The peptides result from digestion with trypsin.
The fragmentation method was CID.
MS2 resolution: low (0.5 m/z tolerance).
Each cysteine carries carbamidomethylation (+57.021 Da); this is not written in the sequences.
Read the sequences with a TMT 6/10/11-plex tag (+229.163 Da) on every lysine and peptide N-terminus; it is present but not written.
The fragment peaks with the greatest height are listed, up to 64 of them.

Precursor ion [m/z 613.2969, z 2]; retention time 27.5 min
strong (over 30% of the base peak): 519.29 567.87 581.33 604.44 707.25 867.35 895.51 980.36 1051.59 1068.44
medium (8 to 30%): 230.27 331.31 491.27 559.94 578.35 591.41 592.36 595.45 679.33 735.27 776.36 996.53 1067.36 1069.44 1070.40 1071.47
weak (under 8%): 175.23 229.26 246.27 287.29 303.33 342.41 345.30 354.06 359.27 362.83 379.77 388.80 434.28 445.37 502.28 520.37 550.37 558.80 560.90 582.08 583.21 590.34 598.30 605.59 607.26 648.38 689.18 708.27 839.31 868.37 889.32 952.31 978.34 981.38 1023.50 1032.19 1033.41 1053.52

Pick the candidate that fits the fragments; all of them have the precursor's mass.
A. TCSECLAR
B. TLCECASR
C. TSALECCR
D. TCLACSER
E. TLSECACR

A
Matched b and y ion counts: 14 for A, 5 for B, 4 for C, 7 for D and 4 for E.

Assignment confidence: 0.99
Fragment annotation:
175.23 y1
229.26 y2-NH3
246.27 y2
303.33 a1
331.31 b1
359.27 y3
491.27 b2
502.28 y4-NH3
519.29 y4
520.37 y4 iso1
550.37 a3
578.35 b3
604.44 parent-H2O^2+
648.38 y5
679.33 a4
707.25 b4
708.27 b4 iso1
735.27 y6
867.35 b5
868.37 b5 iso1
895.51 y7
980.36 b6
981.38 b6 iso1
1023.50 a7
1033.41 b7-H2O
1051.59 b7